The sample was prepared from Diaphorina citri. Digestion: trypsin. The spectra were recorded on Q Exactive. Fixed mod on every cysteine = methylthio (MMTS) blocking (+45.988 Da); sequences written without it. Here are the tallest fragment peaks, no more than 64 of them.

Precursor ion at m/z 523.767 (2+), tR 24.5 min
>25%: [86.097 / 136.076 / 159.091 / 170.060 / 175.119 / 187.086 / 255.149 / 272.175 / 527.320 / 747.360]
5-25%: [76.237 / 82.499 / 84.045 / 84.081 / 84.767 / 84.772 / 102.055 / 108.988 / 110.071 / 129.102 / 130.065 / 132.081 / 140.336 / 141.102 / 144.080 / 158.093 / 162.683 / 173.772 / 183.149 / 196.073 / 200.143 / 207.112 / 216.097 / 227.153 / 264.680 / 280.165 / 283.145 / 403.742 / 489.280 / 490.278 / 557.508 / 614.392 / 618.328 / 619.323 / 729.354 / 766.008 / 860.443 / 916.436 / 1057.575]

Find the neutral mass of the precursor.
Neutral mass: 1045.519 Da; formula: (m/z − 1.00728) × 2.

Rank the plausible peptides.
WIEESQVR
Chance of being right: 99%

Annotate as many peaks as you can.
immonium E-H2O 84.045
immonium L/I 86.097
immonium E 102.055
y1-NH3 158.093
immonium W 159.091
y1 175.119
int. SQ 216.097
a2 272.175
y4 489.280
y5 618.328
y6-H2O 729.354
y6 747.360
y7 860.443

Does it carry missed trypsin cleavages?
Missed cleavages: none.